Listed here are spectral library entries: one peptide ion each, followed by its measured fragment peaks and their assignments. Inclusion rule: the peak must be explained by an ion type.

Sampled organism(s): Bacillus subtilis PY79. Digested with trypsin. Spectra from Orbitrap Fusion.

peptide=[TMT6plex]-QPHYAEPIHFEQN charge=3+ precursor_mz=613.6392
(110.071,49) = immonium H
(120.081,10) = immonium F
(133.061,6) = y1
(136.076,31) = immonium Y
(230.171,20) = cleaved tag
(243.109,7) = y2-H2O
(244.093,6) = y2-NH3
(257.140,5) = HF-CO internal
(285.135,10) = HF internal
(298.140,4) = AEP internal
(330.235,6) = a1
(348.204,7) = PIH internal
(358.230,41) = b1
(396.167,6) = HFE-H2O internal
(414.178,3) = HFE internal
(455.283,8) = b2
(564.347,100) = a3
(592.342,75) = b3
(624.316,4) = PIHFE internal
(657.265,4) = y5-NH3
(674.291,5) = y5
(727.411,11) = a4
(755.406,30) = b4
(826.443,25) = b5
(927.491,7) = a6
(955.485,54) = b6
(1052.538,49) = b7
(1137.628,13) = a8
(1165.622,22) = b8
(1302.682,8) = b9
Probability: 0.99

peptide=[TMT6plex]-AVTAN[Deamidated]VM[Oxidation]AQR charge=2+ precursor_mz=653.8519
(175.119,22) = y1
(230.170,61) = cleaved tag
(273.213,13) = a1
(301.208,25) = b1
(357.189,13) = y3-NH3
(372.281,8) = a2
(400.276,14) = b2
(501.325,7) = b3
(556.321,44) = y5-CH4SO
(572.362,7) = b4
(621.855,100) = p-CH4SO(2+)
(687.389,70) = b5
(758.463,27) = a6
(786.458,22) = b6
(843.433,14) = y8-CH4SO
(869.495,10) = b7-CH4SO
(940.530,7) = b8-CH4SO
(942.501,21) = y9-CH4SO
Probability: 0.99

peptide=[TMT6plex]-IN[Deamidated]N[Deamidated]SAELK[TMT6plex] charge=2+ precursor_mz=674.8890
(230.171,100) = cleaved tag
(315.260,25) = a1
(343.255,23) = b1
(376.277,38) = y1
(458.283,63) = b2
(489.362,21) = y2
(573.311,64) = b3
(618.405,9) = y3
(689.442,8) = y4
(776.475,65) = y5
(832.429,4) = a6
(860.423,10) = b6
(874.475,5) = y6-NH3
(891.502,39) = y6
(973.507,4) = b7
(1006.529,26) = y7
Probability: 0.99

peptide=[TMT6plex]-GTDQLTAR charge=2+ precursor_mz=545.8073
(101.071,9) = immonium Q
(158.092,5) = y1-NH3
(175.119,20) = y1
(230.170,34) = cleaved tag
(503.267,24) = b3
(588.347,20) = y5
(631.326,20) = b4
(744.410,10) = b5
(845.460,5) = b6
(1090.611,100) = p
Probability: 0.99

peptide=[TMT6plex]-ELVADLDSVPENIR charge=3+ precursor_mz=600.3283
(175.119,8) = y1
(187.072,3) = AD internal
(199.108,4) = PE-CO internal
(201.124,6) = DL-CO internal
(227.103,6) = PE internal
(229.119,5) = DL internal
(230.171,15) = cleaved tag
(341.147,10) = PEN internal
(359.214,10) = b1
(385.221,3) = y3-NH3
(402.247,10) = y3
(444.303,3) = a2
(454.231,3) = PENI internal
(472.299,24) = b2
(531.290,9) = y4
(543.372,4) = a3
(571.367,38) = b3
(611.317,8) = y5-NH3
(628.343,100) = y5
(642.405,19) = b4
(727.412,5) = y6
(757.432,88) = b5
(814.444,15) = y7
(870.516,9) = b6
(929.471,10) = y8
(985.543,17) = b7
(1054.564,23) = b8-H2O
(1072.575,7) = b8
Probability: 0.99